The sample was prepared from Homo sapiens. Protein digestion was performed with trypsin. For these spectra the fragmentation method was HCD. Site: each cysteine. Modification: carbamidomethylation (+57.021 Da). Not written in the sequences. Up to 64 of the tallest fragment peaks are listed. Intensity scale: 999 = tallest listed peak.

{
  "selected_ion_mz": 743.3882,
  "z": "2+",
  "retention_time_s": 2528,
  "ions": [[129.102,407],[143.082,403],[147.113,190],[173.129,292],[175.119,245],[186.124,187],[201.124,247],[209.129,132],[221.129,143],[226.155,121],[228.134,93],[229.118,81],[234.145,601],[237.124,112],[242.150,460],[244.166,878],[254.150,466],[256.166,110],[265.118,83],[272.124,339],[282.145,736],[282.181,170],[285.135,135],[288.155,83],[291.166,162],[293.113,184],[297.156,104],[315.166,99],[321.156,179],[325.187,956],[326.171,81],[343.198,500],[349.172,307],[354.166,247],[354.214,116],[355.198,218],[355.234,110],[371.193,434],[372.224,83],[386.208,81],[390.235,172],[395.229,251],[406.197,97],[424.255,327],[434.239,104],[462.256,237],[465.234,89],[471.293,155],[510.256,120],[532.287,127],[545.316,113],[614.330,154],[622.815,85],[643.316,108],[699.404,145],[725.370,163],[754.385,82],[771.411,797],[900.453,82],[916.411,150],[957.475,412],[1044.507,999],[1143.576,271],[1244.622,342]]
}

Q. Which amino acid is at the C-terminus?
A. Lysine (K).

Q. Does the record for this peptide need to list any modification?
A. Yes, it bears carbamylation on the N-terminus.

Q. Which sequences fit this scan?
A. [Carbamyl]-VVTVSGEPEQNRK
Confidence: high
Runners-up: none

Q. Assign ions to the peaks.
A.
129.102: y(1)-18
143.082: b(1)
147.113: y(1)
242.150: b(2)
288.155: int. TVS
325.187: b(3)-18
343.198: b(3)
386.208: y(6)(2+)
424.255: b(4)-18
545.316: y(4)
622.815: y(11)(2+)
754.385: y(6)-17
771.411: y(6)
900.453: y(7)
957.475: y(8)
1044.507: y(9)
1143.576: y(10)
1244.622: y(11)